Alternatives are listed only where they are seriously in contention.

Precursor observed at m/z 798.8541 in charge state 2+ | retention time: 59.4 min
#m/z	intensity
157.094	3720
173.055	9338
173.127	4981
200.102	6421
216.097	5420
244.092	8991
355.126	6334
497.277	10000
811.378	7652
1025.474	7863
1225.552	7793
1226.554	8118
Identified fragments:
811.378  y7
1025.474  y9
1225.552  y11
173.055  b2
244.092  b3
355.126  b4-17
216.097  a3
200.102  int AQ
1226.554  y11 iso1
Peptide call: DGAQAEDVSFSVEDK
Estimated probability: 90%
PTMs: none; Calculated mass: 1595.6951 Da; Precursor error: -0.9 ppm; Share of listed intensity explained: 78%; Bond coverage: 5 of 14; Order taken from the database: D1-G2, A5-E6, D7-V8, S9-K15

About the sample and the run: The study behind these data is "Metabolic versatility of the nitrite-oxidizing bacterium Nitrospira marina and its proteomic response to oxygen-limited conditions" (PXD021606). Taxonomy: Nitrospira marina Nb-295. Sample details: strain: Nb-295; material: cells. Digestion protease: trypsin. Measurements were performed with Q Exactive as the instrument.